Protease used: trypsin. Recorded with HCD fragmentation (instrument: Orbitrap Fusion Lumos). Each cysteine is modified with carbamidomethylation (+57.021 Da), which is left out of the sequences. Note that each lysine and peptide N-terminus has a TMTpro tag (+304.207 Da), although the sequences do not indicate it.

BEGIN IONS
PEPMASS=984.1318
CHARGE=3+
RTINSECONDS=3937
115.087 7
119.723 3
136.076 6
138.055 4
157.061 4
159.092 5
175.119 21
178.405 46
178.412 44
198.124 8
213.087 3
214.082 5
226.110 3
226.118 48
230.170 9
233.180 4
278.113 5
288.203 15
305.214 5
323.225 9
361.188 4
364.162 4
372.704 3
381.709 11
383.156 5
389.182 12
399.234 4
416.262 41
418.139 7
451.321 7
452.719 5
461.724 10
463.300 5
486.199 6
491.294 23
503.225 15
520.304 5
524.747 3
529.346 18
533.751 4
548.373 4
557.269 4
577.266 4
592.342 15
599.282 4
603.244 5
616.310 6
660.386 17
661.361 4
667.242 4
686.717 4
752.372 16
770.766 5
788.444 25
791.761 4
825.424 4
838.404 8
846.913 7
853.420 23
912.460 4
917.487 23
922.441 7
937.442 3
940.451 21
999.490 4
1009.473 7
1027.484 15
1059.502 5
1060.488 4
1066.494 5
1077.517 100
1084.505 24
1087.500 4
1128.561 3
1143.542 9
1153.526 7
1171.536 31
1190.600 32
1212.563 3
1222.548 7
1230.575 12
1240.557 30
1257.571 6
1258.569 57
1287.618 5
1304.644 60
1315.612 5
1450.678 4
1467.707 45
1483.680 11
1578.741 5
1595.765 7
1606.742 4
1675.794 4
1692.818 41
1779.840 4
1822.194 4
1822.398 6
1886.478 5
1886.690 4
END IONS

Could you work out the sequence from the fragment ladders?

Charge 3+ and m/z 984.1318 put the neutral mass of the precursor at 2949.374 Da.

y-ion ladder, read starting at the C-terminus, from H2O plus a proton (19.018):
y1 175.119: +156.101 = R
y2 288.203: +113.084 = L/I
y3 416.262: +128.059 = Q
y4 529.346: +113.084 = L/I
y5 660.386: +131.040 = M
y6 788.444: +128.058 = Q
y7 917.487: +129.043 = E
y8 1077.517: +160.030 = C(+57.02)
y9 1190.600: +113.083 = L/I
y10 1304.644: +114.044 = N
y11 1467.707: +163.063 = Y
y12 1595.765: +128.058 = Q
y13 1692.818: +97.053 = P
y14 1779.840: +87.022 = S
Remainder from the last y ion to MH+: 1170.54 = a gap (residues unknown)

For the b series, read from the N-terminus and start from a proton (1.007):
b1 491.294: +490.287 = W with the terminal +304.21
b2 592.342: +101.048 = T
b3 752.372: +160.030 = C(+57.02)
b4 853.420: +101.048 = T
b5 940.451: +87.031 = S
b6 1027.484: +87.033 = S
b7 1084.505: +57.021 = G
b8 1171.536: +87.031 = S
b9 1258.569: +87.033 = S
b11 1483.680: +225.111 = a gap that fits P + Q (order open)

Match = WTCTSSGSSPQYNICEQMIQIR, mass (calc.) = 2949.374 Da. These steps cannot tell L from I.

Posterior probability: 99%
Fragment annotation: {"175.119": "y1+", "288.203": "y2+", "416.262": "y3+", "529.346": "y4+", "660.386": "y5+", "788.444": "y6+", "917.487": "y7+", "1077.517": "y8+", "1190.600": "y9+", "1304.644": "y10+", "1467.707": "y11+", "1595.765": "y12+", "1692.818": "y13+", "846.913": "y13++", "1779.840": "y14+", "491.294": "b1+", "592.342": "b2+", "752.372": "b3+", "853.420": "b4+", "940.451": "b5+", "1027.484": "b6+", "1084.505": "b7+", "1171.536": "b8+", "1258.569": "b9+", "1483.680": "b11+", "399.234": "y3-NH3+", "1059.502": "y8-H2O+", "1060.488": "y8-NH3+", "1287.618": "y10-NH3+", "1450.678": "y11-NH3+", "1578.741": "y12-NH3+", "1675.794": "y13-NH3+", "838.404": "y13-NH3++", "922.441": "b5-H2O+", "1009.473": "b6-H2O+", "1066.494": "b7-H2O+", "1153.526": "b8-H2O+", "1240.557": "b9-H2O+", "463.300": "a1+", "825.424": "a4+", "912.460": "a5+", "999.490": "a6+", "1143.542": "a8+", "1230.575": "a9+", "198.124": "internal-PQ-CO", "226.118": "internal-PQ", "278.113": "internal-YN", "389.182": "internal-PQY", "418.139": "internal-CEQ", "503.225": "internal-PQYN", "616.310": "internal-PQYNI", "136.076": "Y immonium", "159.092": "W immonium", "305.214": "intact tag"}